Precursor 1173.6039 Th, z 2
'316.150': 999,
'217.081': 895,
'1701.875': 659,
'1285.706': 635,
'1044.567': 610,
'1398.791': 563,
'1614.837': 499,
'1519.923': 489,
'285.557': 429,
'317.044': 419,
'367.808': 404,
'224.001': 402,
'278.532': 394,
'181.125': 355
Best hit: SEVLSESSELLQQELEELRK
Posterior probability: 0.90
Other contenders: none
Modified residues: none
Matched intensity: 48%
Protein match: Thyroid receptor-interacting protein 11 (TRIP11, Q15643)
Taxon: Homo sapiens
Neutral mass: 2345.193 Da
Fragment annotation: 217.081 b2; 316.150 b3; 1044.567 y8; 1285.706 y10; 1398.791 y11

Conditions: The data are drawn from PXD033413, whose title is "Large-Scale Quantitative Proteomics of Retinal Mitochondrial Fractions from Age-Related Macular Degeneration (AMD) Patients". Source organism: Homo sapiens. Recorded for this sample: material: retinal pigment epithelium, organelle-enriched fraction; clinical group: early AMD (Minnesota Grading System stage 2). The protease here was trypsin. Acquisition was done on Orbitrap Fusion Lumos.